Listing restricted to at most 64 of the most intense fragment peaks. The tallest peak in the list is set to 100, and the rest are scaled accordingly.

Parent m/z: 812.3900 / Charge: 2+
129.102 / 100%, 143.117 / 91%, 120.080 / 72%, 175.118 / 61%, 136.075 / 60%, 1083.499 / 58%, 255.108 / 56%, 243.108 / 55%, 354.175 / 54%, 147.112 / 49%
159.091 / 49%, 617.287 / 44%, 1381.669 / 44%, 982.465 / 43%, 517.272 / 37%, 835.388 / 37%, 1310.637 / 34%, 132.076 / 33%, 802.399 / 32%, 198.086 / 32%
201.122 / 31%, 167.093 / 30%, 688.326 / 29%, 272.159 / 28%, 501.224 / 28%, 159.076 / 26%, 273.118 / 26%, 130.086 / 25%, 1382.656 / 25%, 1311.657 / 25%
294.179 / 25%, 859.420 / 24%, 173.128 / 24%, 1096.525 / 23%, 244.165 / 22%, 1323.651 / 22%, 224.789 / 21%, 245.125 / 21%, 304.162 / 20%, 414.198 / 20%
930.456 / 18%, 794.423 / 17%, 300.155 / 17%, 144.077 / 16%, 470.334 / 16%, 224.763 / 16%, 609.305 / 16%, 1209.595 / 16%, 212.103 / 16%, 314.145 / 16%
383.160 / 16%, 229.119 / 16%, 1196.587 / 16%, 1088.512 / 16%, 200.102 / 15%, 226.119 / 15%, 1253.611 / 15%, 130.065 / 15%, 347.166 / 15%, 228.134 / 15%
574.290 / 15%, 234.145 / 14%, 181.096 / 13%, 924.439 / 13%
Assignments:
  175.118 y_1
  304.162 y_2
  617.287 y_5
  688.326 y_6
  835.388 y_7
  982.465 y_8
  1083.499 y_9
  1196.587 y_10
  1253.611 y_11
  1310.637 y_12
  1381.669 y_13
  243.108 b_2
  314.145 b_3
  228.134 int. GGL
  272.159 int. GLT
  120.080 Imm-F
Best candidate: [Carbamidomethyl]-GQAGGLTFFAPSEER (prob. 70%); alternatively other (prob. 30%)

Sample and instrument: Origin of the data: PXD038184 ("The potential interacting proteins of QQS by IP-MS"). The sample under study is from Arabidopsis thaliana. Recorded for this sample: material: anthers; time: flower stage 12-15; extract: immunoprecipitate. Proteolysis was carried out with trypsin. Instrument and fragmentation method: LTQ, HCD.